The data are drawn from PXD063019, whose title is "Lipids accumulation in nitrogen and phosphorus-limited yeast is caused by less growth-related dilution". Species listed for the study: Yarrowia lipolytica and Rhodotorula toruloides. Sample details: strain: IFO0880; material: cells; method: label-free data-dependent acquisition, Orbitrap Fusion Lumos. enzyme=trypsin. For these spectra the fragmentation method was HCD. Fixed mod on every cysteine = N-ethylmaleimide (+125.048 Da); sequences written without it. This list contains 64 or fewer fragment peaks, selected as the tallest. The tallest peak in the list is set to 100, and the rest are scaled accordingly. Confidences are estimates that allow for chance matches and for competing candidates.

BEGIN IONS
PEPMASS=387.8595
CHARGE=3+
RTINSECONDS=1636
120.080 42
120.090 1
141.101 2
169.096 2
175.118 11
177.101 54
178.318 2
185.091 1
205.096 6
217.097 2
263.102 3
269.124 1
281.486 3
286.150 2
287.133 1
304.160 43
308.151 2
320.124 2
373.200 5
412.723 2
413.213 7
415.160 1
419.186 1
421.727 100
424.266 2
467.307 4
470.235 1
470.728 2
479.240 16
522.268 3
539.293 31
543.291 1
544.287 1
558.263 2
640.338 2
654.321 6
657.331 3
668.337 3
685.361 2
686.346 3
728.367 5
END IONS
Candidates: {"GFDPAVRDER": "99%"}
Modified residues: none
Calculated mass: 1160.5574 Da
Bonds covered: 6 of 9
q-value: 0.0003
Observed mass: 1160.557 Da
Order taken from the database: G1-F2, A5-R7
Matched peaks:
m/z 421.727: y7++
m/z 177.101: a2
m/z 304.160: y2
m/z 120.080: imm. F
m/z 539.293: internal-PAVRD
m/z 479.240: y8++
m/z 175.118: y1
m/z 413.213: y7-NH3++
m/z 205.096: b2
m/z 728.367: y6-NH3
m/z 373.200: y6++
m/z 668.337: internal-PAVRDE
m/z 281.486: y7+++
m/z 657.331: y5-NH3
m/z 263.102: internal-FD
m/z 169.096: internal-PA
m/z 470.728: y8-NH3++
m/z 558.263: y4-NH3
m/z 286.150: y2-H2O
m/z 424.266: internal-PAVR
m/z 412.723: y7-H2O++
m/z 320.124: b3
m/z 141.101: internal-PA-CO
m/z 287.133: y2-NH3
m/z 419.186: y3
m/z 470.235: y8-H2O++